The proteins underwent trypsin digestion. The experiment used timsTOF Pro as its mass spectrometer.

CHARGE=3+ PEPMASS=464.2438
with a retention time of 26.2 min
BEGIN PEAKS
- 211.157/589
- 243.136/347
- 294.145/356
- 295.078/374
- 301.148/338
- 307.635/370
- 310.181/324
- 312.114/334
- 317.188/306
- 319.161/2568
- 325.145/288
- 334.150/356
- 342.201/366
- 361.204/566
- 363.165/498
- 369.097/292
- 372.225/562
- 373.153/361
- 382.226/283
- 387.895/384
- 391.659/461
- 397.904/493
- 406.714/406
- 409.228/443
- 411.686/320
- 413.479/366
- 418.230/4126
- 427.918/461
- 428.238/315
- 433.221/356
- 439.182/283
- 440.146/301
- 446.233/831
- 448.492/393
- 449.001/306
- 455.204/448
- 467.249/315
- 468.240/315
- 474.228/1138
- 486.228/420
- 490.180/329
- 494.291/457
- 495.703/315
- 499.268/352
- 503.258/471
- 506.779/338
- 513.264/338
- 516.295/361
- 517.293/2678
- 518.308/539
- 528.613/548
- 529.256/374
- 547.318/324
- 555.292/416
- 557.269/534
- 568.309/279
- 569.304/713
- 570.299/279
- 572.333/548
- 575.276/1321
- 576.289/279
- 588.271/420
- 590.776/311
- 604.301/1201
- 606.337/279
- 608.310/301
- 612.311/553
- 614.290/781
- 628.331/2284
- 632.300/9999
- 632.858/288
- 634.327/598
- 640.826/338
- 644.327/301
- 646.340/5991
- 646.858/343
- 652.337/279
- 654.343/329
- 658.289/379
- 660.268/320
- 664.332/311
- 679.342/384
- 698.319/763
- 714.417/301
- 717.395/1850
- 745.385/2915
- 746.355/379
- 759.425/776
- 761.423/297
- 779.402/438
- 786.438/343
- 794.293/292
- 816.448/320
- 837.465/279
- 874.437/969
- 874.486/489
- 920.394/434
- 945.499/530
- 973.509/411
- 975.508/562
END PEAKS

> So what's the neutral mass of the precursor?
First m/z − 1.00728, then × 3: 1389.710 Da.

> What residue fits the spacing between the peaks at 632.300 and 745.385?
The match is leucine or isoleucine (L/I): gap 113.085, residue mass 113.084.

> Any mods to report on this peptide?
None to report.

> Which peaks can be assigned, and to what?
y3 319.16
y4 418.23
y5 517.29
y6 646.34
y7 759.43
y8 816.45
y12(2+) 652.34
b4 474.23
b5 575.28
b6 632.30
b7 745.39
b8 874.44
b9 973.51
y3-H2O 301.15
y6-H2O 628.33
b5-H2O 557.27
b6-H2O 614.29
a3 317.19
a4 446.23
a6 604.30
a9 945.50
internal IE 243.14
internal IEV 342.20

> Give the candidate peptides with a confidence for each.
SRTETGIEVVGDK
Posterior probability: 0.99
Close rivals: none found